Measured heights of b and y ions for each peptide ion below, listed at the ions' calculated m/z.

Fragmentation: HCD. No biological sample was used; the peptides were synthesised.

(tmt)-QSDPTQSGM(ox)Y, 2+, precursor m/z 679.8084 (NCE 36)
182.0812 2 y1
329.1166 8 y2
358.2288 10 b1
386.1380 2 y3
445.2608 7 b2
560.2878 100 b3
657.3405 7 b4
758.3882 26 b5
886.4468 21 b6
973.4788 8 b7
1030.5002 11 b8

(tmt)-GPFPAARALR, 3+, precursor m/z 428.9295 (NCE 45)
175.1190 38 y1
287.1917 100 b1
359.2401 9 y3
377.7378 9 y7²⁺
384.2444 10 b2
463.7741 2 b7²⁺
499.7983 2 y9²⁺
531.3129 39 b3
657.4155 1 y6
699.4027 3 b5
754.4683 6 y7
770.4398 1 b6
901.5366 1 y8
926.5410 1 b7

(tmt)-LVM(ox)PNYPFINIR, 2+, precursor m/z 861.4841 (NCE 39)
175.1190 37 y1
288.2030 14 y2
343.2543 100 b1
402.2459 7 y3
442.3227 78 b2
515.3300 5 y4
589.3581 21 b3
759.4512 33 y6
800.4538 6 b5
922.5145 23 y7
963.5171 10 b6
1036.5575 8 y8
1133.6102 59 y9

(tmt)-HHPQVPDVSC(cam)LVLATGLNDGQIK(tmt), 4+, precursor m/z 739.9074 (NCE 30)
365.2033 10 b4²⁺
367.2291 8 b1
376.2757 85 y1
380.5435 1 b8³⁺
409.5542 1 b9³⁺
414.7375 17 b5²⁺
452.2585 1 y6²⁺
462.8977 2 b10³⁺
489.3598 52 y2
500.5924 8 b11³⁺
504.2880 26 b2
508.8005 2 y7²⁺
520.7774 18 b7²⁺
533.6152 17 b12³⁺
570.3116 18 b8²⁺
571.3099 10 b13³⁺
587.8351 1 y9²⁺
594.9890 2 b14³⁺
613.8276 9 b9²⁺
617.4184 13 y3
628.6715 3 b15³⁺
674.4398 46 y4
693.8430 59 b10²⁺
729.3994 7 b4
750.3849 100 b11²⁺
780.7371 3 b20³⁺
789.4668 26 y5
799.9192 92 b12²⁺
828.4678 28 b5
856.4612 26 b13²⁺
891.9797 13 b14²⁺
903.5097 47 y6
942.5036 4 b15²⁺
1016.5938 12 y7
1040.5475 4 b7
1073.6152 24 y8
1139.6160 4 b8
1174.6630 13 y9
1226.6479 3 b9
1234.6313 3 b21²⁺
1245.7001 9 y10
1358.7841 3 y11

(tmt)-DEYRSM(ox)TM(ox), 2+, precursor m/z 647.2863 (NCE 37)
166.0532 40 y1
267.1009 22 y2
345.1971 65 b1
397.2057 55 b4²⁺
440.7217 26 b5²⁺
474.2397 100 b2
514.2394 9 b6²⁺
564.7633 15 b7²⁺
637.3031 58 b3
793.4042 5 b4

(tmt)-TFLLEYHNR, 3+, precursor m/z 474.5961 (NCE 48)
175.1190 31 y1
213.6140 10 y3²⁺
289.1619 23 y2
331.2179 94 b1
426.2208 20 y3
478.2863 100 b2
589.2841 14 y4
591.3704 40 b3
704.4544 3 b4
718.3267 8 y5
831.4108 2 y6

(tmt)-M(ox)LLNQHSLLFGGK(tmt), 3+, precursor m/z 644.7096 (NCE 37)
376.2757 16 y1
377.2056 5 b1
433.2972 17 y2
490.3187 75 y3
491.7707 21 b6²⁺
535.2867 39 b7²⁺
544.3267 5 y8²⁺
591.8287 6 b8²⁺
603.3737 10 b3
608.3560 3 y9²⁺
637.3871 100 y4
648.3708 3 b9²⁺
665.3774 6 y10²⁺
717.4167 15 b4
750.4711 49 y5
778.4615 2 y12²⁺
845.4752 36 b5
863.5552 25 y6
950.5872 25 y7
1087.6461 2 y8

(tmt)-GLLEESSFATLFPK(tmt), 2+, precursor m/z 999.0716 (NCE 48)
287.1917 82 b1
376.2757 45 y1
400.2757 100 b2
473.3285 81 y2
513.3598 51 b3
620.3969 9 y3
642.4024 61 b4
771.4450 39 b5
858.4770 31 b6
945.5090 23 b7
1092.5775 8 b8
1163.6146 6 b9